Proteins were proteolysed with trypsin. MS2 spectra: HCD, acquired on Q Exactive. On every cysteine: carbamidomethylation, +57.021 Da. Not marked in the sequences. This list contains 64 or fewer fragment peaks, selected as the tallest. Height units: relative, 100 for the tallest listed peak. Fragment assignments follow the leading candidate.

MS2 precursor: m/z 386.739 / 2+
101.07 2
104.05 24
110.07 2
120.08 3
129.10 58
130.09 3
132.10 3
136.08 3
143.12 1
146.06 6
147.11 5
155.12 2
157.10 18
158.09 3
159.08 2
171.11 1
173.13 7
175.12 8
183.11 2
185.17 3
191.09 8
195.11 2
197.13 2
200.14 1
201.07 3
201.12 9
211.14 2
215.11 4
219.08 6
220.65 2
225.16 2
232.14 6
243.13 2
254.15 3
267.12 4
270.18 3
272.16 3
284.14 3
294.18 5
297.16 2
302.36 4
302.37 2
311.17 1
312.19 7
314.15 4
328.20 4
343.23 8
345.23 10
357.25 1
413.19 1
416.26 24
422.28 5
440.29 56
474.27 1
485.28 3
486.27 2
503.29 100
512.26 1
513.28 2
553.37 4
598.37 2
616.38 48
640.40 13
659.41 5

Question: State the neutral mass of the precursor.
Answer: 771.463 Da. Working: subtract the proton mass 1.00728 from the m/z, then multiply by 2.

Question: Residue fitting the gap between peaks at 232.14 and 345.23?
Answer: Difference 113.09, in line with leucine or isoleucine (L/I) (residue mass 113.08).

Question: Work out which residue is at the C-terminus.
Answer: It is arginine (R).

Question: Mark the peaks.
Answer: 175.12 y1, 232.14 y2, 345.23 y3, 416.26 y4, 503.29 y5, 616.38 y6, 157.10 b2, 270.18 b3, 158.09 y1-NH3, 215.11 y2-NH3, 328.20 y3-NH3, 485.28 y5-H2O, 486.27 y5-NH3, 598.37 y6-H2O, 129.10 a2, 143.12 int(LG-CO), 159.08 int(SA), 171.11 int(LG), 173.13 int(IS-CO), 183.11 int(IS-H2O), 201.12 int(IS), 254.15 int(ISA-H2O), 272.16 int(ISA)

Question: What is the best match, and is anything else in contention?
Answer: GVISALGR
Conf.: near certain